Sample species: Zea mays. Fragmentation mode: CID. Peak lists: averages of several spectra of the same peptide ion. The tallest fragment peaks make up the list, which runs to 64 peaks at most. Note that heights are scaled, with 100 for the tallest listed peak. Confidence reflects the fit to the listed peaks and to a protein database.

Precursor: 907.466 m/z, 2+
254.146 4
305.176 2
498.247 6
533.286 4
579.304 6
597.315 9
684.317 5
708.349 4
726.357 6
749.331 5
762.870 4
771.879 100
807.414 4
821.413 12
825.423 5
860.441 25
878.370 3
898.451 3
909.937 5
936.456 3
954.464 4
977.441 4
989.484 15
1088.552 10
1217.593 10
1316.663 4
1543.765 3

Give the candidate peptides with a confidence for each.
ATVPEVEVEPMVEVSAK - 99%

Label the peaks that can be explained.
- b3-18, 254.146
- y3, 305.176
- b5, 498.247
- y5, 533.286
- b6-18, 579.304
- b6, 597.315
- b7-18, 708.349
- b7, 726.357
- y14-18^2, 762.870
- y14^2, 771.879
- b8-18, 807.414
- y15^2, 821.413
- b8, 825.423
- y8, 860.441
- parent-18^2, 898.451
- b9-18, 936.456
- b9, 954.464
- y9, 989.484
- y10, 1088.552
- y11, 1217.593
- y12, 1316.663

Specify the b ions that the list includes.
b5, b6, b7, b8 and b9.